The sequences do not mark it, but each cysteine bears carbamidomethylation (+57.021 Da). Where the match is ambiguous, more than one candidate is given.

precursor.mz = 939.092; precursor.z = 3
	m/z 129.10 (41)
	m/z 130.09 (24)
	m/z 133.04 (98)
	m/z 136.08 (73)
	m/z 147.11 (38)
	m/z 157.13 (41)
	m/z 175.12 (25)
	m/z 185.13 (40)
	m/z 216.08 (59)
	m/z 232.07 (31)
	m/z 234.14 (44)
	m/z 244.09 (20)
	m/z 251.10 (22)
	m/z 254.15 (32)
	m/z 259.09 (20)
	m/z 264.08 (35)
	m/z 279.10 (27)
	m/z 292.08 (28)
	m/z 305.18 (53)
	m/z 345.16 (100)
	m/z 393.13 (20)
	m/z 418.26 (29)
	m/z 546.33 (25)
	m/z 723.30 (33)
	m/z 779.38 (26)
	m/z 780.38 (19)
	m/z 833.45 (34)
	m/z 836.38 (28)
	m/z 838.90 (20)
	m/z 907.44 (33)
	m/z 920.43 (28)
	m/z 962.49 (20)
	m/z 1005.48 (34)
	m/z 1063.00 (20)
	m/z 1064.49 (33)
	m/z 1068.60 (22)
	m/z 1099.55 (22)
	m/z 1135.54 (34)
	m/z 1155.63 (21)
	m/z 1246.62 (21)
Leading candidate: IACMTNDGLYDSLDFHEGMVQIASK (prob. 99%)
Chemical formula: C120H187N31O41S3
Calculated monoisotopic mass: 2814.2663 Da
Matched intensity: 70%
Backbone bonds with an ion: 15 of 24
Protein: Death domain-containing protein (TRIADDRAFT_24276, B3RVS2)
Observed mass: 2814.254 Da
Stretches of unproven order: I1-A2, M4-N6, G8-L9, D11-D14, G18-V20
Peak labels: 147.11 (y(1)), 234.14 (y(2)), 305.18 (y(3)), 418.26 (y(4)), 546.33 (y(5)), 833.45 (y(8)), 962.49 (y(9)), 1099.55 (y(10)), 1246.62 (y(11)), 838.90 (y(15)^2+), 920.43 (y(16)^2+), 1005.48 (y(18)^2+), 1063.00 (y(19)^2+), 185.13 (b(2)), 345.16 (b(3)), 129.10 (y(1)-H2O), 130.09 (y(1)-NH3), 157.13 (a(2)), 232.07 (int AC), 251.10 (int YD-CO), 264.08 (int CM-CO), 279.10 (int YD), 292.08 (int CM), 393.13 (int CMT), 133.04 (C(cam) immonium), 136.08 (Y immonium)

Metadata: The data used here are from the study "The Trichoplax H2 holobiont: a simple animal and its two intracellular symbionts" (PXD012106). organism=Trichoplax sp. H2. Experimental condition: material: whole animals. enzyme=trypsin. Mass spectrometer Q Exactive, fragmentation HCD.